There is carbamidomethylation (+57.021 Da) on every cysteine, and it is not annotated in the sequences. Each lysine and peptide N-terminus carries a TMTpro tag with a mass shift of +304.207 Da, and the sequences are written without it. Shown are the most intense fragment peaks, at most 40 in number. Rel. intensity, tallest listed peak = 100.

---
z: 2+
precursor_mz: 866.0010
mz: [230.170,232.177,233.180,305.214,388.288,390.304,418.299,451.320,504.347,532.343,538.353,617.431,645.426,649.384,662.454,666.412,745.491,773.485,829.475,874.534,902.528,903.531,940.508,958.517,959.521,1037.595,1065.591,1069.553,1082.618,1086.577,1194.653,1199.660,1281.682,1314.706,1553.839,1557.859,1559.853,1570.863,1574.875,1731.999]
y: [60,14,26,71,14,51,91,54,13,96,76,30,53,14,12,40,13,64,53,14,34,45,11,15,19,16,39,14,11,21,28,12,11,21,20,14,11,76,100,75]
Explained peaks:
451.320  y1+ +K
538.353  y2+ +S
666.412  y3+ +Q
829.475  y4+ +Y
958.517  y5+ +E
1086.577  y6+ +Q
1199.660  y7+ +L
418.299  b1+ +L
532.343  b2+ +N
645.426  b3+ +L
773.485  b4+ +Q
902.528  b5+ +E
1065.591  b6+ +Y
649.384  y3-NH3+
940.508  y5-H2O+
1069.553  y6-NH3+
390.304  a1+
504.347  a2+
617.431  a3+
745.491  a4+
874.534  a5+
1037.595  a6+
305.214  cleaved tag
Peptide: LNLQEYQSK 99%
Modifications: only the fixed ones
Molecular formula: C65[13C]14H129N15[15N]4O23
Calculated mass: 1729.9860 Da
Bonds covered: 8 of 8
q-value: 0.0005
Protein: Succinate--CoA ligase [GDP-forming] subunit beta, mitochondrial (SUCLG2, Q96I99)
Organism: Homo sapiens
Observed mass: 1729.987 Da
Cleavage: one end was not made by the enzyme
Stretches of unproven order: none

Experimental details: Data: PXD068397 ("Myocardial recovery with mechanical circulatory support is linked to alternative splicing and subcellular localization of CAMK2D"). Organism(s): Homo sapiens. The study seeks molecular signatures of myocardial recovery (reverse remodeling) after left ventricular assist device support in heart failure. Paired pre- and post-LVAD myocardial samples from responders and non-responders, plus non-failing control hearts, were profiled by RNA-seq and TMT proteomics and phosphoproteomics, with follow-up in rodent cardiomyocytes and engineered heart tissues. The sample was digested using trypsin. Data were collected on Q Exactive HF-X. Peaks come from MaxQuant's processed lists, in which most multiply charged fragments are given as 1+.